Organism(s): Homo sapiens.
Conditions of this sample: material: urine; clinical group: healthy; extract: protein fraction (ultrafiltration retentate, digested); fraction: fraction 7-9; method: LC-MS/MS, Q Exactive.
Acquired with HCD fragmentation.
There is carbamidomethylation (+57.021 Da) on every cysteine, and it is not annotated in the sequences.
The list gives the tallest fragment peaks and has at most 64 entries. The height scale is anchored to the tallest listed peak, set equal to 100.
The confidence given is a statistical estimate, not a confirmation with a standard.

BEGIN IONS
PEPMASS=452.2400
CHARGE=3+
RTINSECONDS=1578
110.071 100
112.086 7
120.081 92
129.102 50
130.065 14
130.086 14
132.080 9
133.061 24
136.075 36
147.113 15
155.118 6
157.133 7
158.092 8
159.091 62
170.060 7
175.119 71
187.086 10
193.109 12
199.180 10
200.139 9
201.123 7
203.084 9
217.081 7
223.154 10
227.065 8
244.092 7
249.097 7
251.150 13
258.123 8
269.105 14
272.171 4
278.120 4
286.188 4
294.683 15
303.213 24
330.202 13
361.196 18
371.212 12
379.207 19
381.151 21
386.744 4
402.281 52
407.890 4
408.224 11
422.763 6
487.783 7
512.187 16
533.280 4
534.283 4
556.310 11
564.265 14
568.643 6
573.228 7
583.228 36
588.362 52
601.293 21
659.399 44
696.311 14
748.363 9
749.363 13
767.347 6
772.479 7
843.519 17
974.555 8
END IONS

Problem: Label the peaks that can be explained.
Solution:
mz,ion
110.07,imm(H)
175.12,y1
159.09,imm(W)
402.28,y3
588.36,y4
659.40,y5
583.23,b5
303.21,y2
381.15,b3
843.52,y7
512.19,b4
294.68,y4^2
269.11,int(HM)
696.31,b6
330.20,y5^2
371.21,y9^3
556.31,y9^2
203.08,int(MA)
258.12,int(AW)
158.09,y1-NH3
227.07,b2-NH3
974.56,y8
487.78,y8^2
244.09,b2
112.09,imm(R-NH3)
772.48,y6
767.35,b7
286.19,y2-NH3
386.74,y6^2

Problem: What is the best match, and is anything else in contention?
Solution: DQHMAIAWVKR [0.99]